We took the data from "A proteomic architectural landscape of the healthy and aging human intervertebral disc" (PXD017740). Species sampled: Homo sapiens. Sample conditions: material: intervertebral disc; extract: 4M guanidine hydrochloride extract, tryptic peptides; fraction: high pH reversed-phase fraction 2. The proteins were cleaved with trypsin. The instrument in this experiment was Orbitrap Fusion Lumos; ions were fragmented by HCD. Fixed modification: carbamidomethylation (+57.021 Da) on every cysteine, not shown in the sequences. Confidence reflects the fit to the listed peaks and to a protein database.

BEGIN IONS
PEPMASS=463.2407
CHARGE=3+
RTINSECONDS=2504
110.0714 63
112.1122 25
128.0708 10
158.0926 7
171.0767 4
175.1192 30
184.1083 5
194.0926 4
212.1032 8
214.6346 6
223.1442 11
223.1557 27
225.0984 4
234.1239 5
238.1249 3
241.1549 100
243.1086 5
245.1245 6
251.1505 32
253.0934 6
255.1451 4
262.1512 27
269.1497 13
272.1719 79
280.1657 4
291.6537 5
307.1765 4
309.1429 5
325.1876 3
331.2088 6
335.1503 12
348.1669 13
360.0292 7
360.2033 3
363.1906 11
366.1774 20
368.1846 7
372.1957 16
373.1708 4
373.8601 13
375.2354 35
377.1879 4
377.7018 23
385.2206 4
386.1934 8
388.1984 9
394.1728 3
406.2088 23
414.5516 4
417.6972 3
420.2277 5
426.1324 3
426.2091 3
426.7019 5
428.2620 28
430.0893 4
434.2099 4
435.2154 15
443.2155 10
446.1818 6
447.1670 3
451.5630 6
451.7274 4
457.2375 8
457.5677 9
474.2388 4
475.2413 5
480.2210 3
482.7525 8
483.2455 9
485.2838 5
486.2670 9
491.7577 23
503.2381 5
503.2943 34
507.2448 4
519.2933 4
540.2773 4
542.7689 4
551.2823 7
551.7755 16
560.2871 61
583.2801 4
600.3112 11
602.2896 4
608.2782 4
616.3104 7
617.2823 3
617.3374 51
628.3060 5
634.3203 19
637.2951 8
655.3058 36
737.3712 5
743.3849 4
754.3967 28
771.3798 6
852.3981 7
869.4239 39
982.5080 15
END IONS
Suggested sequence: (+26.02)-ELHLDHNQISR
Certainty: probable, 85%
PTMs: an acetaldehyde adduct on the N-terminus | Calculated mass: 1386.7004 Da | Explained intensity: 69% | Backbone bonds with an ion: 9 of 10 | Precursor neutral mass: 1386.700 Da | Residues whose order the peaks leave open: E1-L2
Explained peaks: 175.12 = y1 +R | 262.15 = y2 +S | 375.24 = y3 +I | 503.29 = y4 +Q | 617.34 = y5 +N | 754.40 = y6 +H | 377.70 = y6++ | 869.42 = y7 +D | 435.22 = y7++ | 982.51 = y8 +L | 491.76 = y8++ | 560.29 = y9++ +H | 373.86 = y9+++ | 269.15 = b2 +(+26.02)-EL | 406.21 = b3 +H | 519.29 = b4 +L | 634.32 = b5 +D | 771.38 = b6 +H | 386.19 = b6++ | 443.22 = b7++ +N | 507.24 = b8++ +Q | 158.09 = y1-NH3 | 245.12 = y2-NH3 | 485.28 = y4-H2O | 486.27 = y4-NH3 | 600.31 = y5-NH3 | 737.37 = y6-NH3 | 852.40 = y7-NH3 | 426.21 = y7-H2O++ | 426.70 = y7-NH3++ | 482.75 = y8-H2O++ | 483.25 = y8-NH3++ | 551.28 = y9-H2O++ | 551.78 = y9-NH3++ | 388.20 = b3-H2O | 616.31 = b5-H2O | 377.19 = b6-H2O++ | 434.21 = b7-H2O++ | 128.07 = a1 | 241.15 = a2 | 743.38 = a6 | 457.24 = precursor-H2O+++ | 457.57 = precursor-NH3+++ | 223.16 = LH-CO internal | 225.10 = DH-CO internal | 243.11 = NQ internal | 251.15 = LH internal | 253.09 = DH internal | 366.18 = HLD internal | 480.22 = LDHN internal | 503.24 = HLDH internal | 110.07 = imm(H)